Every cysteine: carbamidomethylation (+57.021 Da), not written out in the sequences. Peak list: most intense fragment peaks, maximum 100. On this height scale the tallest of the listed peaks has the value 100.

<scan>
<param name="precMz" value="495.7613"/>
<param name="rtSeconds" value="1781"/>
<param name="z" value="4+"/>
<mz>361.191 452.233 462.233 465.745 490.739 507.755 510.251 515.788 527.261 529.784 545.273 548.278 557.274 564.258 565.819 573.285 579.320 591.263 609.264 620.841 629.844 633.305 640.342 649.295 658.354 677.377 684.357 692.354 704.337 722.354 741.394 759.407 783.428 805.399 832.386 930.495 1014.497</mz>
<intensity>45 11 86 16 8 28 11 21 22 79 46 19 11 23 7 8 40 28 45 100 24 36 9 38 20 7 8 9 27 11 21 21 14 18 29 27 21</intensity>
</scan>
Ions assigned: 462.23 [y4], 609.26 [y5 +M[Oxidation]], 722.35 [y6 +L], 783.43 [b7], 930.50 [b8 +F], 465.75 [b8++], 529.78 [b9++ +Q], 579.32 [b10++ +V], 629.84 [b11++ +T], 545.27 [y5-CH4SO], 591.26 [y5-H2O], 658.35 [y6-CH4SO], 704.34 [y6-H2O], 759.41 [y7-CH4SO], 805.40 [y7-H2O], 620.84 [b11-H2O++], 677.38 [b12-H2O++], 510.25 [internal PHFQ]
Rank 1: LLANHPHFQVTLM[Oxidation]TADR, strong
Modifications: oxidation on M13
Chemical formula: C87H138N26O25S
Monoisotopic mass: 1979.0047 Da
Mass error: +5.7 ppm
Explained intensity: 62%
Bonds covered: 7 of 16
Measured neutral mass: 1979.016 Da
Residues whose order the peaks leave open: L1-H7, T14-R17

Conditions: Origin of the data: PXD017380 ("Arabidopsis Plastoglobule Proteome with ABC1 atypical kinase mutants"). Species sampled: Arabidopsis thaliana. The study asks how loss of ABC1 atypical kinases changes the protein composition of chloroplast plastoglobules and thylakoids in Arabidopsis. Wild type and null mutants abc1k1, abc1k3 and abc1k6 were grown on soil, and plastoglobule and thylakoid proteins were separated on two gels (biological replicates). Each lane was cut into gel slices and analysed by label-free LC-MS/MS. Sample conditions: strain: Col-0; time: 2.5 weeks growth; medium: soil, 16 hour photoperiod. Digest: trypsin. Which instrument? Q Exactive.